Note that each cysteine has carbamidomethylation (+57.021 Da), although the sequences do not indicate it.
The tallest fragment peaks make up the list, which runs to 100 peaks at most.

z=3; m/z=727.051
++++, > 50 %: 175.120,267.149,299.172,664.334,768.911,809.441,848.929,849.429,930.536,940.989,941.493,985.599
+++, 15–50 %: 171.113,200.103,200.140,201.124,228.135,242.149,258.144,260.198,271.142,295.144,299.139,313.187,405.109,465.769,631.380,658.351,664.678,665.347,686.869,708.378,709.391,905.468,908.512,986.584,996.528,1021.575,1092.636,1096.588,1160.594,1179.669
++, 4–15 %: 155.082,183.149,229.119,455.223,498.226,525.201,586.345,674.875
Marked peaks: 849.429 -> y14^2 iso1, 941.493 -> y16^2 iso1, 299.172 -> b3, 768.911 -> y13^2, 848.929 -> y14^2, 809.441 -> y6, 940.989 -> y16^2, 908.512 -> y7, 1179.669 -> y10, 171.113 -> b2, 271.142 -> AQA internal, 905.468 -> y15^2, 1092.636 -> y9, 260.198 -> y2, 405.109 -> CED internal, 313.187 -> QAL internal
Assignment: VAQALCEDLSALVKEEYLK
Estimated probability: 99%
Could also be: -
PTMs: only the fixed ones
Elemental formula: C96H159N23O32S
Share of listed intensity explained: 43%
Bond coverage: 10 of 18
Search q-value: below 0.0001
From protein: Dystonin (DST, Q03001)
Position in protein: 4795-4813
Taxon: Homo sapiens
Stretches of unproven order: V1-A2, E7-L9, A11-L12, K14-Y17, L18-K19

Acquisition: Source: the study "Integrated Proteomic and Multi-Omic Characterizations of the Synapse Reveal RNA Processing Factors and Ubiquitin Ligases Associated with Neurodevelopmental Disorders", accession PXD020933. Species listed for the study: Homo sapiens and Mus musculus. The sample: strain: hiPSC-derived induced neurons; material: induced neurons; time: 3 weeks; extract: postsynaptic density fraction. Protease used: trypsin. Instrument: Q Exactive (fragmentation by HCD).